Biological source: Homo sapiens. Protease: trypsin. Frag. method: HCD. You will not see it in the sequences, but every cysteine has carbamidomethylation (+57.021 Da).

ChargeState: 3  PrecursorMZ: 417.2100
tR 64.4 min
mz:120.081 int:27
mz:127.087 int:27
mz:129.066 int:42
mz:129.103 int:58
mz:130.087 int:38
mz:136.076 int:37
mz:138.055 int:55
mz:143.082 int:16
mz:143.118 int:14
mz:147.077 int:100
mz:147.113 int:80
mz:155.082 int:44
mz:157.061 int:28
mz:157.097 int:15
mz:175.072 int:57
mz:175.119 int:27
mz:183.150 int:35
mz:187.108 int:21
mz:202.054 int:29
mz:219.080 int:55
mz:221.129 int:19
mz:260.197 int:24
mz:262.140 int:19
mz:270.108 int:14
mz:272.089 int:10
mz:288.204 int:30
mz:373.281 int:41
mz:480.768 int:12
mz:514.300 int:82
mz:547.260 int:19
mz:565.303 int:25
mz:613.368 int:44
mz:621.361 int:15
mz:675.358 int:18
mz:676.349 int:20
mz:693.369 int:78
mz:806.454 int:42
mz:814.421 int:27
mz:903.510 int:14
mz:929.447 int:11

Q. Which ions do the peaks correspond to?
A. 147.077 is a2 | 147.113 is y1 | 693.369 is y5 | 129.103 is y1-H2O | 175.072 is b2 | 155.082 is int. GP | 806.454 is y6 | 130.087 is y1-NH3 | 157.061 is b2-H2O | 120.081 is imm(F) | 127.087 is int. GP-CO | 676.349 is y5-NH3 | 262.140 is y2 | 547.260 is int. QRFD | 675.358 is y5-H2O | 270.108 is int. DGP | 903.510 is y7 | 480.768 is y8 2+ | 272.089 is b3-H2O

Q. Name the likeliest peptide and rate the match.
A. SSDGPIQRFDK (0.99)

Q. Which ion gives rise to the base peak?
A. m/z 147.077, ion a2, the first 2 residues (SS), charge 1+, minus CO.

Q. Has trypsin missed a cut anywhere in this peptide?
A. n = 1; after R8.

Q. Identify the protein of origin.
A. Mediator of RNA polymerase II transcription subunit 29 (MED29, Q9NX70), residues 94 to 104.

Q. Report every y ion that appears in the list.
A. y1, y2, y5, y6, y7 and y8.